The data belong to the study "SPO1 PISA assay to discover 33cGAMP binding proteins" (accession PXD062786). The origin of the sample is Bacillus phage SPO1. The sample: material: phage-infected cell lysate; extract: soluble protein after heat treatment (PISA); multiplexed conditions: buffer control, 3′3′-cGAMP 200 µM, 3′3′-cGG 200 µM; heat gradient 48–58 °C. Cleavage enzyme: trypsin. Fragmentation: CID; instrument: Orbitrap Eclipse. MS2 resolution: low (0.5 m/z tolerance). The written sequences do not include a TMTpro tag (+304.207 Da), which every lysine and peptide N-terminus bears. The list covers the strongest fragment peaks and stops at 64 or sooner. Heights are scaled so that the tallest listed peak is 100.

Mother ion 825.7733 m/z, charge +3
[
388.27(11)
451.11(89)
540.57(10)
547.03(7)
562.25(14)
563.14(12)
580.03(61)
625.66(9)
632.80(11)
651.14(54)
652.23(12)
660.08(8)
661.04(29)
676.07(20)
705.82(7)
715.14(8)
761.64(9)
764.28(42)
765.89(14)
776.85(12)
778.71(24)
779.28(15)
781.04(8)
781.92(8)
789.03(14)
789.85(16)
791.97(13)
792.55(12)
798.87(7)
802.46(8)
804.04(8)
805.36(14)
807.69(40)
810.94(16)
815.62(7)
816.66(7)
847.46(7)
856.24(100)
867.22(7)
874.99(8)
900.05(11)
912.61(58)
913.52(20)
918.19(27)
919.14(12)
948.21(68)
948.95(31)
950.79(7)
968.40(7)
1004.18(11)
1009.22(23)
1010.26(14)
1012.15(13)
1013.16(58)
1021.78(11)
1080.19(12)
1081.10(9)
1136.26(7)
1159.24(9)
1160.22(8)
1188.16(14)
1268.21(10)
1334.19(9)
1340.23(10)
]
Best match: EEIIGYASTADQELAEK, 99%
Modifications: only the fixed ones
Elemental formula: C96[13C]14H177N21[15N]4O38
Calculated mass: 2474.3037 Da
Error: -2.3 ppm
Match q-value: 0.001
Order not shown by the fragments: E2-I3, S8-A10, D11-Q12
Fragment assignments: y1 +K (451.11), y2 +E (580.03), y3 +A (651.14), y4 +L (764.28), y7 +DQE (1136.26), y12²⁺ (815.62), y14²⁺ +IG (900.05), y16²⁺ +EI (1021.78), b3 +EEI (676.07), b4 +I (789.03), b6 +GY (1009.22), b7 +A (1080.19), b12²⁺ (791.97), b13²⁺ +E (856.24), b14²⁺ +L (912.61), b15²⁺ +A (948.21), b16²⁺ +E (1013.16), b9-H2O²⁺ (625.66), y3+i (652.23), b6+i (1010.26), b7+i (1081.10)